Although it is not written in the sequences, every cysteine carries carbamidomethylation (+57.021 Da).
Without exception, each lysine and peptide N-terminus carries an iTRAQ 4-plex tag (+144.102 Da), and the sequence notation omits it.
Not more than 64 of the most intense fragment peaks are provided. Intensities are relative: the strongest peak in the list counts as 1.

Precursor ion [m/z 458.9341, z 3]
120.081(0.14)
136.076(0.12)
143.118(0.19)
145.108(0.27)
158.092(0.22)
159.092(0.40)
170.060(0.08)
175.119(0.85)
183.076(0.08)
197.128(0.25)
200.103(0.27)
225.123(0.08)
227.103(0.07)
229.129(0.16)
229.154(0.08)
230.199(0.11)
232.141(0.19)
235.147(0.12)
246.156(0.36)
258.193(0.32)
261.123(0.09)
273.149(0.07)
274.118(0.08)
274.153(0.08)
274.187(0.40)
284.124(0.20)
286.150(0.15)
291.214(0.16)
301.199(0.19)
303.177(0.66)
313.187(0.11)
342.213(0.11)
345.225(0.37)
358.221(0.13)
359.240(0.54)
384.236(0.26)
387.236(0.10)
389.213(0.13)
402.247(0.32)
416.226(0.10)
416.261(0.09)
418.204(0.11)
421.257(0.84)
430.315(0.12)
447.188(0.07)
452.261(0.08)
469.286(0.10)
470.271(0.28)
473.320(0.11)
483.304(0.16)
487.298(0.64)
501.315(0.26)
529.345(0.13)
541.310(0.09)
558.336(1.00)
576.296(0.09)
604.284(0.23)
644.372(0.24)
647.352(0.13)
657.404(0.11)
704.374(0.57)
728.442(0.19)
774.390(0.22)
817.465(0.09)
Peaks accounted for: 175.119 = y1 +R; 246.156 = y2 +A; 359.240 = y3 +L; 487.298 = y4 +Q; 558.336 = y5 +A; 728.442 = y7 +GL; 258.193 = b1 +L; 421.257 = b2 +Y; 647.352 = b4 +PE; 704.374 = b5 +G; 817.465 = b6 +L; 158.092 = y1-NH3; 229.129 = y2-NH3; 342.213 = y3-NH3; 469.286 = y4-H2O; 470.271 = y4-NH3; 541.310 = y5-NH3; 230.199 = a1; 200.103 = internal-AQ; 227.103 = internal-PE; 261.123 = internal-YP; 284.124 = internal-PEG; 313.187 = internal-LAQ; 447.188 = internal-YPEG; 136.076 = imm(Y); 145.108 = tag ion
Top hit: LYPEGLAQLAR
Conf.: very strong
Not ruled out: none close
PTMs: only the fixed ones; Formula: C60[13C]3H103N16[15N]O17; Precursor mass error: +1.2 ppm; Explained intensity: 54%; Bond coverage: 9 of 10; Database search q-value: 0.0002

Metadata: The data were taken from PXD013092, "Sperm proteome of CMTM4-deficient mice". Organism(s): Mus musculus. Enzyme used for proteolysis: trypsin. The instrument was Q Exactive.